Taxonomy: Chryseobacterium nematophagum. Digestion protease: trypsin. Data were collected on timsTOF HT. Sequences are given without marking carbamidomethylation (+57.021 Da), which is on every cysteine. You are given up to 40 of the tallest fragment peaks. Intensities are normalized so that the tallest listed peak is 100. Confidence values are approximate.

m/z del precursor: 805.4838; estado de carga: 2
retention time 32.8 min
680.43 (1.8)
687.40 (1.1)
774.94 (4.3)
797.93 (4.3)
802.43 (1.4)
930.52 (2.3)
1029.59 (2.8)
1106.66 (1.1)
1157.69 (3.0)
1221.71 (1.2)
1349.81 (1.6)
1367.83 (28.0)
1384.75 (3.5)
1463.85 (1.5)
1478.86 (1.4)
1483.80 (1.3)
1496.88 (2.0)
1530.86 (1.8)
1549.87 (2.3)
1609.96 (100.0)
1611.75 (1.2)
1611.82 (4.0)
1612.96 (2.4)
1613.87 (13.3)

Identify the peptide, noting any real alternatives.
IEPIKVKDVIEAQK
Match confidence: confident, 99%
Lower-ranked matches: -

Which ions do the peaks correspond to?
b6+ at 680.43; y6+ at 687.40; y7+ at 802.43; y8+ at 930.52; y9+ at 1029.59; y10+ at 1157.69; y12-H2O+ at 1349.81; y12+ at 1367.83; b13+ at 1463.85; y13-H2O+ at 1478.86; y13+ at 1496.88; parent+ at 1609.96

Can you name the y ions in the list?
y6, y7, y8, y9, y10, y12 and y13.

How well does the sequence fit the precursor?
Compared with the calculated m/z (805.4798), the error amounts to +5.0 ppm.

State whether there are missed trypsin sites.
missed=2; after K5 and K7.